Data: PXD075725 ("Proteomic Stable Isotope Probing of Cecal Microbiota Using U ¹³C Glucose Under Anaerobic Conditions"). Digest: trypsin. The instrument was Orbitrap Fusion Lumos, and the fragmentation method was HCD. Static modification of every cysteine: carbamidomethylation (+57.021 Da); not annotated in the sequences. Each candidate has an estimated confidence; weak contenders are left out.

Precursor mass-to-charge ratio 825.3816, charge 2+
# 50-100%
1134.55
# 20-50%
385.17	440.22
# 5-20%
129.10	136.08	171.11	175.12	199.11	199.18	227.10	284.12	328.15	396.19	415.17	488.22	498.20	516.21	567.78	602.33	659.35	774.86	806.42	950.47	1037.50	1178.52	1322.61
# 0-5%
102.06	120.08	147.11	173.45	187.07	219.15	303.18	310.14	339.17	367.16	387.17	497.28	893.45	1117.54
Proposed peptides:
  TPEGMPSGSFGPTTAGR	99%
Error: -1.7 ppm; Explained intensity: 79%; Bond coverage: 13 of 16; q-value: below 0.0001; Order not shown by the fragments: P12-T14, A15-G16
Fragment annotation: [(175.12, "y1 +R"), (303.18, "y3 +AG"), (602.33, "y6 +PTT"), (659.35, "y7 +G"), (806.42, "y8 +F"), (893.45, "y9 +S"), (950.47, "y10 +G"), (1037.50, "y11 +S"), (1134.55, "y12 +P"), (567.78, "y12++"), (1322.61, "y14 +GM"), (774.86, "y16++ +PE"), (199.11, "b2 +TP"), (328.15, "b3 +E"), (385.17, "b4 +G"), (516.21, "b5 +M"), (1117.54, "y12-NH3"), (310.14, "b3-H2O"), (367.16, "b4-H2O"), (498.20, "b5-H2O"), (171.11, "a2"), (488.22, "a5"), (187.07, "EG internal"), (227.10, "PE internal"), (284.12, "PEG internal"), (415.17, "PEGM internal"), (102.06, "Imm-E"), (120.08, "Imm-F")]